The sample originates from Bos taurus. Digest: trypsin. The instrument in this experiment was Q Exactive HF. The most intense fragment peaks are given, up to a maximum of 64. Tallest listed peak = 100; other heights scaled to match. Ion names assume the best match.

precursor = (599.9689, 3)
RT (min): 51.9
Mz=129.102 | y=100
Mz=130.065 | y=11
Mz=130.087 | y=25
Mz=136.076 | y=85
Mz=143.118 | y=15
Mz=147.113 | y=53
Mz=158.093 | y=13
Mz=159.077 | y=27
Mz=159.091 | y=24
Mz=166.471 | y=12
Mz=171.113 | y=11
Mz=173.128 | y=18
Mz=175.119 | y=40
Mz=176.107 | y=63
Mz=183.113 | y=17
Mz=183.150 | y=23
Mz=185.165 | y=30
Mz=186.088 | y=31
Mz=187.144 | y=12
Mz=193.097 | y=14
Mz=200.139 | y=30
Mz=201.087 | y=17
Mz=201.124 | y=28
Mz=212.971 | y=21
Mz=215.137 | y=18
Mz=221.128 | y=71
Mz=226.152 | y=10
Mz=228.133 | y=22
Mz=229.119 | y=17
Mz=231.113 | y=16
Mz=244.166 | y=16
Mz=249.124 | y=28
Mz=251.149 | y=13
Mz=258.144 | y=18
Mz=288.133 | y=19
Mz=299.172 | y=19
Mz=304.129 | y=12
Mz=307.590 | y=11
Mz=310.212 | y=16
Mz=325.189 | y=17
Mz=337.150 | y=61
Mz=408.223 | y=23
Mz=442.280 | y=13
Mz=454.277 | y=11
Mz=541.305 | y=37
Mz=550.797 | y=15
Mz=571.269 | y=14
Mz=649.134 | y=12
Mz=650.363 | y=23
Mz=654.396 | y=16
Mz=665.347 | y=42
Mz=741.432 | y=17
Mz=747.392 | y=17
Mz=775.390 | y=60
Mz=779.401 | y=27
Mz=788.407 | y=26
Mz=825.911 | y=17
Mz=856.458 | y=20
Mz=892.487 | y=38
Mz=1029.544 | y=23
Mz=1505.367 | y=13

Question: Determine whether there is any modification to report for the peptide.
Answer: No, none to report.

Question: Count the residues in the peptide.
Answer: A total of 17 residues.

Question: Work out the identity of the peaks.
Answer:
136.076 immonium Y
158.093 y1-NH3
175.119 y1
221.128 a2
231.113 b2-H2O
249.124 b2
288.133 b3-H2O
550.797 y10^2
650.363 y6
665.347 y13^2
775.390 y15^2
779.401 y7
825.911 y16^2
892.487 y8
1029.544 y9

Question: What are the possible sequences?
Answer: FTGYGATAHLETGGFIR, 99%

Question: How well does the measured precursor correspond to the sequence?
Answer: +0.2 ppm, based on a calculated m/z of 599.9688.